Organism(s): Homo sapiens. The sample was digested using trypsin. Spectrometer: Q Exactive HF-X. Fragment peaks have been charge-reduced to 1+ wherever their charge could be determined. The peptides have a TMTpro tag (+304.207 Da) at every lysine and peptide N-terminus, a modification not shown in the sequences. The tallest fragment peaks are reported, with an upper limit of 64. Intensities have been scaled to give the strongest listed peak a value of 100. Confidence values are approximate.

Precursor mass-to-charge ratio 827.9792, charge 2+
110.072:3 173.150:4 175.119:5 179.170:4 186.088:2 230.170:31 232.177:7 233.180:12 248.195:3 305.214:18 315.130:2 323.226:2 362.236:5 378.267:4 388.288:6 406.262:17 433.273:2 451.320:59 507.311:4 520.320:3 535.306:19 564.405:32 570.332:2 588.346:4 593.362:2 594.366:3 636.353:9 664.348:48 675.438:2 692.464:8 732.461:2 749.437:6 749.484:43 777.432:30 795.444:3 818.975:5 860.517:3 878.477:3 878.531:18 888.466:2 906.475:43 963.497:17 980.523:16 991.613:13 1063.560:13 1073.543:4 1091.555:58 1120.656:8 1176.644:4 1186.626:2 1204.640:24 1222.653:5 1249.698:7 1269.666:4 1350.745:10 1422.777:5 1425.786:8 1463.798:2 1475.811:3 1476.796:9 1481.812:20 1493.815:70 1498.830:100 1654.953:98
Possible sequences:
1) TEELEGQIK (99%)
Modifications: only the fixed ones | Formula: C60[13C]14H125N13[15N]4O24 | Error: +0.2 ppm | Matched intensity: 64% | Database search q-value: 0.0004 | Taxon: Homo sapiens | Observed mass: 1653.944 Da | Order not shown by the fragments: none
Peak labels:
int. GQ	186.088
cleaved tag	305.214
int. EGQ	315.130
a1	378.267
b1	406.262
y1	451.320
a2	507.311
b2	535.306
y2	564.405
a3	636.353
b3	664.348
y3-NH3	675.438
y3	692.464
y4-NH3	732.461
a4	749.437
y4	749.484
b4	777.432
precursor-H2O^2	818.975
y5-H2O	860.517
a5	878.477
y5	878.531
b5-H2O	888.466
b5	906.475
b6	963.497
y6	991.613
a7	1063.560
b7-H2O	1073.543
b7	1091.555
y7	1120.656
a8	1176.644
b8-H2O	1186.626
b8	1204.640
y8	1249.698
precursor	1654.953